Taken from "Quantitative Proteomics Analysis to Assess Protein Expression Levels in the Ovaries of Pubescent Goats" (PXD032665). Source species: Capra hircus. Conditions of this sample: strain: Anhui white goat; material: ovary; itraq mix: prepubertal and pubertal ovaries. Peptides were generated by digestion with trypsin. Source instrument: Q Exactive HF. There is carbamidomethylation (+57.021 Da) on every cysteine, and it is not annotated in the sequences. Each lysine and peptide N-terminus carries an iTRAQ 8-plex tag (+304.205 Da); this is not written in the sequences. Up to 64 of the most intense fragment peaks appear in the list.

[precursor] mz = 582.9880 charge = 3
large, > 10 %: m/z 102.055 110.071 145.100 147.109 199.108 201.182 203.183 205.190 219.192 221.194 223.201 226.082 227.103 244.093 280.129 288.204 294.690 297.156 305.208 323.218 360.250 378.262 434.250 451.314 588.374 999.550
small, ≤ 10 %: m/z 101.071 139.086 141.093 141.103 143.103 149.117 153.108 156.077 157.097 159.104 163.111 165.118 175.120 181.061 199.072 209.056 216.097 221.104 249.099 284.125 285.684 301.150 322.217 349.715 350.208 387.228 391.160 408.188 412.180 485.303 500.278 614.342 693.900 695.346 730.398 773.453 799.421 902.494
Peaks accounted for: 110.071 = immonium H; 451.314 = y1; 294.690 = y2++; 588.374 = y2; 102.055 = immonium E; 999.550 = y6; 434.250 = b1; 101.071 = immonium Q; 773.453 = y4; 284.125 = internal-PEG; 500.278 = y6++; 387.228 = y4++; 350.208 = y3-NH3++; 730.398 = b4-H2O; 412.180 = internal-PEGQ; 902.494 = y5
Top candidate: ENVTPEGQHK
Certainty: 99%
Elemental formula: C61[13C]14H123N21[15N]2O24
Calculated monoisotopic mass: 1745.9522 Da
Matched intensity: 34%
Bond coverage: 6 of 9
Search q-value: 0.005
Peptide ends: one end was not made by the enzyme
Order taken from the database: N2-T4, G7-Q8